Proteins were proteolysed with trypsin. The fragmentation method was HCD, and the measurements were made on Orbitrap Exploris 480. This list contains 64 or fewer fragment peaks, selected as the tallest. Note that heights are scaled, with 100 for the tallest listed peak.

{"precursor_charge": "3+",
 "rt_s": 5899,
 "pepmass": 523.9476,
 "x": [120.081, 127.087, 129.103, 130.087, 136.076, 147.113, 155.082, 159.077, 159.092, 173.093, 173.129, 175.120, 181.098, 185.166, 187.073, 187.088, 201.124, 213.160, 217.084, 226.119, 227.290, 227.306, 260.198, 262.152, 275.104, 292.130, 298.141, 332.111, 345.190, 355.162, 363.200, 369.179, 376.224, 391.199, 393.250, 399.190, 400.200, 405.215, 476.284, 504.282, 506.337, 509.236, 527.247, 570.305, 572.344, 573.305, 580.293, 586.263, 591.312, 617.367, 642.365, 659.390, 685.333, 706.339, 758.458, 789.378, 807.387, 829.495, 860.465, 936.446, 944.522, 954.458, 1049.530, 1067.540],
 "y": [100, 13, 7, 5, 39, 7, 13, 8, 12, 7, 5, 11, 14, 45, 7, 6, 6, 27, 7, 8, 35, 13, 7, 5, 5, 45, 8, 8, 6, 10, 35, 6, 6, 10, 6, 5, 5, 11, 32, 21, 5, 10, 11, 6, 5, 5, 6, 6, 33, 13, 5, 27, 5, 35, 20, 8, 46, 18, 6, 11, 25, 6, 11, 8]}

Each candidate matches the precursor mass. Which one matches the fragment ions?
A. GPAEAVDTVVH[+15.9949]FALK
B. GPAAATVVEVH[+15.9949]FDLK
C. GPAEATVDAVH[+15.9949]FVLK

It is C, GPAEATVDAVH[+15.9949]FVLK. Matches among the b and y ions: 6 for A, 4 for B and 11 for C.

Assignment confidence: good
Labelled peaks:
120.081,immonium F
127.087,a2
129.103,y1-H2O
130.087,y1-NH3
147.113,y1
155.082,b2
226.119,b3
260.198,y2
298.141,PAE internal
355.162,b4
369.179,PAEA internal
400.200,VH[+15.9949]F internal
506.337,y4
509.236,b6-H2O
527.247,b6
642.365,y5-NH3
659.390,y5
758.458,y6
829.495,y7
944.522,y8